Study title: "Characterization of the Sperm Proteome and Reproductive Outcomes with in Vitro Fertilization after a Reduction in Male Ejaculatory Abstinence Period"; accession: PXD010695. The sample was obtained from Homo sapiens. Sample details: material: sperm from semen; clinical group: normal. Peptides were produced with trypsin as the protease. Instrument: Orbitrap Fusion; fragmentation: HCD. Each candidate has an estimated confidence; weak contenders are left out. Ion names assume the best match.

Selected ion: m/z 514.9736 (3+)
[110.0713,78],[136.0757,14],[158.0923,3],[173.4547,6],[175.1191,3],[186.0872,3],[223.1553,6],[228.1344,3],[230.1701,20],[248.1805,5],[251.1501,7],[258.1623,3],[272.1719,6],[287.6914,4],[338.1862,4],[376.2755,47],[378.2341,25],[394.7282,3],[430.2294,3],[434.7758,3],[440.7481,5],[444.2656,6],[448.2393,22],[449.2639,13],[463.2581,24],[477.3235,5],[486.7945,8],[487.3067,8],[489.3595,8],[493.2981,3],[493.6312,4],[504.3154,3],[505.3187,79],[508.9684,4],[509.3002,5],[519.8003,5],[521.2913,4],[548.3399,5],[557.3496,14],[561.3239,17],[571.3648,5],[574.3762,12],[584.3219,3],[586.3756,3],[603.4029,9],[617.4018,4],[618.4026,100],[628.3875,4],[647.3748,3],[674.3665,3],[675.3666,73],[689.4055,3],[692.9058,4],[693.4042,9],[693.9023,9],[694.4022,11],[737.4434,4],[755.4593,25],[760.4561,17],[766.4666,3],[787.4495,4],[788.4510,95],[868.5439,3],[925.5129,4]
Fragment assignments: 376.2755 [y1 +K(+229.16)]; 505.3187 [y2 +E]; 618.4026 [y3 +L]; 755.4593 [y4 +H]; 378.2341 [y4++]; 868.5439 [y5 +L]; 434.7758 [y5++]; 548.3399 [y7++ +IN]; 448.2393 [b1 +(+229.16)-W(+31.99)]; 561.3239 [b2 +I]; 675.3666 [b3 +N]; 788.4510 [b4 +L]; 925.5129 [b5 +H]; 463.2581 [b5++]; 519.8003 [b6++ +L]; 584.3219 [b7++ +E]; 487.3067 [y2-H2O]; 737.4434 [y4-H2O]; 647.3748 [a3]; 760.4561 [a4]; 508.9684 [parent-H2O+++]; 509.3002 [parent-NH3+++]; 223.1553 [LH-CO internal]; 228.1344 [IN internal]; 251.1501 [LH internal]; 110.0713 [imm. H]; 230.1701 [tag ion]
Top hit: (+229.16)-W(+31.99)INLHLEK(+229.16) (90%)
Formula: C66[13C]8H117N15[15N]2O18 | Mass error: +1.2 ppm | Share of listed intensity explained: 76% | Bond coverage: 7 of 7 | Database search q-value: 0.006 | Protein match: Calmin (CLMN, Q96JQ2) | Protein positions: 41-48 | Species: Homo sapiens | Measured neutral mass: 1541.899 Da | Order taken from the database: none